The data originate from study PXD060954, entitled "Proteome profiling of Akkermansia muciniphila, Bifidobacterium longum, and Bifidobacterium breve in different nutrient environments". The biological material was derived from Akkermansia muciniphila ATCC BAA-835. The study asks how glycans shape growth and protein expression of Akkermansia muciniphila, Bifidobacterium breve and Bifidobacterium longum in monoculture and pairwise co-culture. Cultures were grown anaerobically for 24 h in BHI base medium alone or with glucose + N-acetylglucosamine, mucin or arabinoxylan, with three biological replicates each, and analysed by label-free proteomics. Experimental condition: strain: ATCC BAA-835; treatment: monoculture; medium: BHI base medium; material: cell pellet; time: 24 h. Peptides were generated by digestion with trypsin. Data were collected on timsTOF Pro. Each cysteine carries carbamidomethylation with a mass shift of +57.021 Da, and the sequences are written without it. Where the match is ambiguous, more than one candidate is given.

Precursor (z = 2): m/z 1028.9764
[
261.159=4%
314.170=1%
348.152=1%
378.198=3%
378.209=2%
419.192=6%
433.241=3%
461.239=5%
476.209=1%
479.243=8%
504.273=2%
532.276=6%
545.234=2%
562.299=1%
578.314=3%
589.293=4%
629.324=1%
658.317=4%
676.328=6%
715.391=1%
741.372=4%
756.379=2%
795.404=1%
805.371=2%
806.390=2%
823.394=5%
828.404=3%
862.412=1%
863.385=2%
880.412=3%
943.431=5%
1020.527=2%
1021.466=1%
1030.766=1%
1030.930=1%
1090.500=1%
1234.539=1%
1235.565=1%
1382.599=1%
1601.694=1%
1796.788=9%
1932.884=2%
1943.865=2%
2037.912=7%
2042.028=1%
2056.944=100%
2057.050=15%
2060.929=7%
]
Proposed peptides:
1. IFAEAGSFGSFN[Deamidated]SYVTSSGK (confidence 0.99)
Formula: C93H133N21O32 | Calculated mass: 2055.9426 Da | Precursor mass error: -2.1 ppm | Cleavages seen: 16 of 19 | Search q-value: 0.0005 | Organism: Akkermansia muciniphila | Measured neutral mass: 2055.938 Da | Order not shown by the fragments: S17-K20
Interpreted peaks: 2056.944 p; 1796.788 y18; 479.243 y5; 676.328 b7; 532.276 b5; 419.192 internal FAEA; 823.394 b8; 943.431 y9; 461.239 b4; 261.159 b2; 589.293 b6; 658.317 b7-H2O; 741.372 y7; 378.198 y4; 578.314 y6; 433.241 a4; 880.412 b9; 828.404 y8; 863.385 y17^2+; 1943.865 y19; 795.404 a8; 862.412 b9-H2O; 1090.500 y10; 1234.539 y12; 348.152 internal FAE